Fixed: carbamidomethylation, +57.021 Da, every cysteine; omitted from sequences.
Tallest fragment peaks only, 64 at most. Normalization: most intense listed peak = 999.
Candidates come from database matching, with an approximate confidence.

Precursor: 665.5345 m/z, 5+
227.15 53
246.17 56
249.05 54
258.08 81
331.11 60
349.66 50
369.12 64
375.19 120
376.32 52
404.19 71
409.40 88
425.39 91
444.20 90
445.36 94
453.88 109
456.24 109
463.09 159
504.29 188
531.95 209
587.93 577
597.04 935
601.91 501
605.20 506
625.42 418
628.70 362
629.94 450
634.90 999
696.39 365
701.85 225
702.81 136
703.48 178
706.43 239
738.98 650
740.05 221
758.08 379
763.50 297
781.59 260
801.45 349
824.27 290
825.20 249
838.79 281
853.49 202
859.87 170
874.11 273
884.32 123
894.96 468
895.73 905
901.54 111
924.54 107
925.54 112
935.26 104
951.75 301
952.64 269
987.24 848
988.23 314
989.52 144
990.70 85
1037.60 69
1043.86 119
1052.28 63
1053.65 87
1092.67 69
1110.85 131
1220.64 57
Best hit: LAAPADHINVHVHEGNILALQGEAM[Oxidation]TTEEAR, 0.99
Mass error: -0.1 ppm
Matched intensity: 45%
Bonds covered: 14 of 30
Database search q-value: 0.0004
Ion assignments: 246.17 y2, 375.19 y3, 504.29 y4, 597.04 b17+++, 605.20 y5, 634.90 b18+++, 696.39 y19+++ or b20+++, 706.43 y6, 738.98 b21+++, 758.08 b22+++, 781.59 b15++, 838.79 b16++, 853.49 y7, 894.96 b17++, 924.54 y8, 951.75 b18++, 987.24 b19++, 1043.86 b20++ or y19++, 1053.65 y9

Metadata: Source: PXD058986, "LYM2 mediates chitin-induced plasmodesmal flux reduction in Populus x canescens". Organism(s): Populus tremula x Populus alba. The study asks whether poplar LYM2 paralogs and PcLYM2-2 splice variants are made as proteins and bind chitin. Leaf protein extracts of soil-grown grey poplar were enriched on chitin magnetic beads, and the pull-downs were separated by SDS-PAGE, digested in-gel and analysed by LC-MS/MS; there is no control group. Digestion: trypsin. Acquisition was done on LTQ Orbitrap Velos. Fragments were measured at unit resolution, so match them within 0.5 m/z.